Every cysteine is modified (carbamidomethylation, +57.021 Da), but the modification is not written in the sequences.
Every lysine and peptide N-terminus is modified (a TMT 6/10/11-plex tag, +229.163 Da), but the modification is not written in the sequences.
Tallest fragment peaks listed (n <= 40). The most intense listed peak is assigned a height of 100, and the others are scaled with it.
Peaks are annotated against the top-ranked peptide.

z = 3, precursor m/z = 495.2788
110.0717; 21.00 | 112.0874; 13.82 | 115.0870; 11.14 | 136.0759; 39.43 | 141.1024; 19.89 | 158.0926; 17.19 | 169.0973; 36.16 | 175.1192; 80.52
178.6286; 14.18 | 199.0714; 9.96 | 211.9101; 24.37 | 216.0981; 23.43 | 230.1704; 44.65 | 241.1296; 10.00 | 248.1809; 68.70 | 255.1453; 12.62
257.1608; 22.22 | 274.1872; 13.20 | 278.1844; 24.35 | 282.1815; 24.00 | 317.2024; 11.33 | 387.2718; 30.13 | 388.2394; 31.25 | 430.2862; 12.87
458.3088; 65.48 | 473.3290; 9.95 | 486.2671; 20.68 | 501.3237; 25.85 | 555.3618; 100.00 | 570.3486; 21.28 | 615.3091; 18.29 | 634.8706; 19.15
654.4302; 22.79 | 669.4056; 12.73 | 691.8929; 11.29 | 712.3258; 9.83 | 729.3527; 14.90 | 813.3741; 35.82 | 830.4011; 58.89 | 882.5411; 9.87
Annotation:
175.12 → y1
501.32 → y5
317.20 → b1
430.29 → b2
158.09 → y1-NH3
112.09 → imm. R-NH3
230.17 → tag ion
Putative peptide: SLTSSMFLAAAR, probability 90%
Modified residues: only the fixed ones; Calculated mass: 1482.8067 Da; Matched intensity: 19%; Bonds covered: 4 of 11; From protein: Malate dehydrogenase (Oxaloacetate decarboxylating) (Synpcc7942_1297, Q31NP2); Protein positions: 408-419; Residues whose order the peaks leave open: T3-F7, L8-A11

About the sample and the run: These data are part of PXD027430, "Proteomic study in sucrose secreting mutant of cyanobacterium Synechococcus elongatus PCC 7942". Organism(s): Synechococcus elongatus PCC 7942 = FACHB-805. The sample: strain: PCC 7942. The sample was digested using trypsin. Analysis was carried out on Q Exactive HF.